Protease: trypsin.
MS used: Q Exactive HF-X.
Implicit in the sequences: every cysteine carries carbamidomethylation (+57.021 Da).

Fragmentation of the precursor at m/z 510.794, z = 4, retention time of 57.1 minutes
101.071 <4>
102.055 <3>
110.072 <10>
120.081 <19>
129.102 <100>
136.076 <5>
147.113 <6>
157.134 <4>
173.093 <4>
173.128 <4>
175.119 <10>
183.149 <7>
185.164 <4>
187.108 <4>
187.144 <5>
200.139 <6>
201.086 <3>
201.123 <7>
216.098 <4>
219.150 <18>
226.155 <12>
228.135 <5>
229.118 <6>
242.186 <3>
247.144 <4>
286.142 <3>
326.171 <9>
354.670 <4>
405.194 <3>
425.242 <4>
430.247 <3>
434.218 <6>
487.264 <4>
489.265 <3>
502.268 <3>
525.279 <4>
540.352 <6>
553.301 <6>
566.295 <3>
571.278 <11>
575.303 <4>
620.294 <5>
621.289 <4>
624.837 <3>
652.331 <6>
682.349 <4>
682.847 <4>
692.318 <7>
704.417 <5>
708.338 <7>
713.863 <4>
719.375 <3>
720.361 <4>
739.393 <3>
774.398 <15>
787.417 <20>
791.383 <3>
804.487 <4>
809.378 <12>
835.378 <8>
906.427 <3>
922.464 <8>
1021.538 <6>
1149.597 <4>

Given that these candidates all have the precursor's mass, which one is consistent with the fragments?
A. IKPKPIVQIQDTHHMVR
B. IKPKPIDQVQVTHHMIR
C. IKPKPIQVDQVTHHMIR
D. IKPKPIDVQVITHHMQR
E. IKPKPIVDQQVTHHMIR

Pick D, IKPKPIDVQVITHHMQR. Matched b and y fragment ions: 5 for A, 7 for B, 6 for C, 17 for D and 8 for E.

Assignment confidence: almost certain, 99%
Marked peaks:
175.12 → y1
434.22 → y3
571.28 → y4
286.14 → y4^2
708.34 → y5
354.67 → y5^2
809.38 → y6
405.19 → y6^2
922.46 → y7
1021.54 → y8
1149.60 → y9
575.30 → y9^2
624.84 → y10^2
682.35 → y11^2
787.42 → y13^2
525.28 → y13^3
242.19 → b2
791.38 → y6-H2O
502.27 → y8-H2O^2
566.30 → y9-H2O^2
326.17 → PID internal
425.24 → PIDV internal
553.30 → PIDVQ internal
101.07 → immonium Q
110.07 → immonium H
682.85 → y11^2 M+1